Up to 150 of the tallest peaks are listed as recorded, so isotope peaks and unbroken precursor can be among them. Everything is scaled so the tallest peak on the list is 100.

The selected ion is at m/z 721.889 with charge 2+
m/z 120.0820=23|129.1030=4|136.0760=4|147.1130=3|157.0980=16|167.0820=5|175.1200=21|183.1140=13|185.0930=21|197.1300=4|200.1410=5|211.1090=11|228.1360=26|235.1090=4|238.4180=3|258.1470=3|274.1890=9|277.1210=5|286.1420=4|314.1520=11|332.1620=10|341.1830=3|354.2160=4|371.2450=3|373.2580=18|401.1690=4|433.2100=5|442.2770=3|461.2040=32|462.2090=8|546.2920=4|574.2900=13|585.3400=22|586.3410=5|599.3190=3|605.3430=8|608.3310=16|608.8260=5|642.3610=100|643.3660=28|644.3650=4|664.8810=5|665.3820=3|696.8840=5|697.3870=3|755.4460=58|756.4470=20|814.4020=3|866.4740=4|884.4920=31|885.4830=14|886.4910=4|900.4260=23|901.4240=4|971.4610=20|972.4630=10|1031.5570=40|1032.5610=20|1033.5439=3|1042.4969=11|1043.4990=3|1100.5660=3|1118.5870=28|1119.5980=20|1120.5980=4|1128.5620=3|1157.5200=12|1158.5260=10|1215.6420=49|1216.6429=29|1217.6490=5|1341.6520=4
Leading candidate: LNPSFEIGPDVVR, 99%
Modified residues: none
Theoretical neutral mass: 1441.7565 Da
Share of listed intensity explained: 77%
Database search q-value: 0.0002
Precursor neutral mass: 1441.763 Da
Order not fixed by the main ion series: L1-N2, P9-D10
Peak labels:
| m/z | ion |
|---|---|
| 175.1200 | y1 |
| 274.1890 | y2 |
| 373.2580 | y3 |
| 585.3400 | y5 |
| 642.3610 | y6 |
| 755.4460 | y7 |
| 884.4920 | y8 |
| 1031.5570 | y9 |
| 1118.5870 | y10 |
| 1215.6420 | y11 |
| 608.3310 | y11(2+) |
| 228.1360 | b2 |
| 866.4740 | y8-H2O |
| 599.3190 | y11-H2O(2+) |
| 211.1090 | b2-NH3 |
| 200.1410 | a2 |
| 157.0980 | internal PS-CO |
| 167.0820 | internal PS-H2O |
| 185.0930 | internal PS |
| 235.1090 | internal SF |
| 277.1210 | internal FE |
| 314.1520 | internal PSF-H2O |
| 332.1620 | internal PSF |
| 461.2040 | internal PSFE |
| 574.2900 | internal PSFEI |
| 120.0820 | imm(F) |
| 462.2090 | internal PSFE 13C |
| 586.3410 | y5 13C |
| 643.3660 | y6 13C |
| 644.3650 | y6 13C2 |
| 756.4470 | y7 13C |
| 1032.5610 | y9 13C |
| 1119.5980 | y10 13C |
| 1120.5980 | y10 13C2 |
| 1216.6429 | y11 13C |
| 1217.6490 | y11 13C2 |

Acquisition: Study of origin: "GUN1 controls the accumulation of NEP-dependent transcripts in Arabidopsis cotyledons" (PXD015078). The specimen is from Arabidopsis thaliana. Sample details: strain: Col-0; genotype: wild type; material: seedlings (cotyledons); treatment: none (no lincomycin); time: 6 days after sowing; extract: soluble protein fraction. For digestion, trypsin was used. The mass spectrometer was Q Exactive.